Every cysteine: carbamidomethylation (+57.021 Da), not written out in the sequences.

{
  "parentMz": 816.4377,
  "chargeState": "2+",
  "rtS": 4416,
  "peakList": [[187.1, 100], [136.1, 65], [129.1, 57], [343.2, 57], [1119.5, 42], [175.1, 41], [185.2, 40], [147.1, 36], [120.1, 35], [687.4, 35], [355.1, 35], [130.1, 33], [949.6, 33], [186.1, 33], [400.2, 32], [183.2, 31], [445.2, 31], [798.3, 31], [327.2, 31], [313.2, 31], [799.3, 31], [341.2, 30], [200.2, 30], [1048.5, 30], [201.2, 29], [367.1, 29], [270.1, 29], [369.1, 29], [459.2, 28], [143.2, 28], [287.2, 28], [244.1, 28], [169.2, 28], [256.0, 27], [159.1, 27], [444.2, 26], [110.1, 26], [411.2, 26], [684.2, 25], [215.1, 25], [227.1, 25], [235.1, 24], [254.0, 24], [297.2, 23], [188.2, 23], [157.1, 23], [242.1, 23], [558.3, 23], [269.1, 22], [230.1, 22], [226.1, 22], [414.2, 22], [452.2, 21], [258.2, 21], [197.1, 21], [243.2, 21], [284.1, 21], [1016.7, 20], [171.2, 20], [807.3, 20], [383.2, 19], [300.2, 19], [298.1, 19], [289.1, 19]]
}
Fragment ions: 120.1 Imm-F; 129.1 y1-18; 147.1 y1; 183.2 b2-18; 244.1 a3; 343.2 y3; 383.2 b4-17; 400.2 b4; 444.2 y4; 558.3 y5; 687.4 y6; 807.3 precursor-18^2; 1048.5 y9; 1119.5 y10
Proposed sequence: ISAQLADFVENTPVK
Assignment confidence: 0.99
Error: +2.6 ppm
Intensity explained: 25%
Cleavages seen: 8 of 14
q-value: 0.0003
Measured neutral mass: 1630.861 Da
Order not fixed by the main ion series: I1-Q4, D7-V9, P13-V14

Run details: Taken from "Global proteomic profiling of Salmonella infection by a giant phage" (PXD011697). The sample was obtained from Salmonella phage SPN3US. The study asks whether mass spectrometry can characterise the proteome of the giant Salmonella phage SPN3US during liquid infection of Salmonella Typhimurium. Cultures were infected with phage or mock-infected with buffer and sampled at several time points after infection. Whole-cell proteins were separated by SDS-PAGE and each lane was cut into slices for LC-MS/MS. Recorded for this sample: material: cells; medium: M9CA medium with glucose. Protease for the digest: trypsin. The mass spectrometer used for acquisition was Orbitrap Fusion Lumos. Fragment m/z values are accurate only to about 0.5.